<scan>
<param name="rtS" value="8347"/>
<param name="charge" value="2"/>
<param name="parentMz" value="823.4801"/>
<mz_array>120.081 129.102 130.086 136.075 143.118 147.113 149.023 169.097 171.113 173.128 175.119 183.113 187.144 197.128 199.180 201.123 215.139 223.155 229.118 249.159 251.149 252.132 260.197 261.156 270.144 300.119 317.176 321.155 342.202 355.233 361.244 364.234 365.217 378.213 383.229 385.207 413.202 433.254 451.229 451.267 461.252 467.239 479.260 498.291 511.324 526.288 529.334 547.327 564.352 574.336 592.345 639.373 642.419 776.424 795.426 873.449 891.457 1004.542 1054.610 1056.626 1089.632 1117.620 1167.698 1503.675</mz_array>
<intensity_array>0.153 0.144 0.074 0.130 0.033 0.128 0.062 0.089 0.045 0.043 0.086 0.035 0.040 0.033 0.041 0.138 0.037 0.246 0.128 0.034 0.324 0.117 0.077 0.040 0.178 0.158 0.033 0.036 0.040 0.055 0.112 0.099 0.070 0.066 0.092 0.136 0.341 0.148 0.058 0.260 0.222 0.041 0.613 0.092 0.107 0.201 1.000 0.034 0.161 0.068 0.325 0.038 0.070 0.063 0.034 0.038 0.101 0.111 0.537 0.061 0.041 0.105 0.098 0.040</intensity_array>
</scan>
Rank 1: EVLHLPSDIIPATLK, 0.99
PTMs: none
Calculated monoisotopic mass: 1644.9451 Da
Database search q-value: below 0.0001
Fragment ions:
y1-H2O 129.102
y1-NH3 130.086
y1 147.113
int. PA 169.097
int. TL-CO 187.144
int. TL-H2O 197.128
a2 201.123
int. TL 215.139
int. LH-CO 223.155
b2 229.118
int. LH 251.149
int. PAT-H2O 252.132
y2 260.197
int. PAT 270.144
int. PSD 300.119
b3 342.202
y3 361.244
int. LHL 364.234
int. IPAT 383.229
int. LPSD 413.202
a4 451.267
b4-H2O 461.252
b4 479.260
y5-H2O 511.324
int. PSDII 526.288
y5 529.334
a5 564.352
b5-H2O 574.336
b5 592.345
y6 642.419
b7 776.424
b8-H2O 873.449
b8 891.457
b9 1004.542
y10 1054.610
a10 1089.632
b10 1117.620
y11 1167.698

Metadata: The sample was obtained from Schistosoma mansoni. Conditions of this sample: material: male head; time: adult, 45 days after mouse infection; sex: male. Enzyme used for proteolysis: trypsin.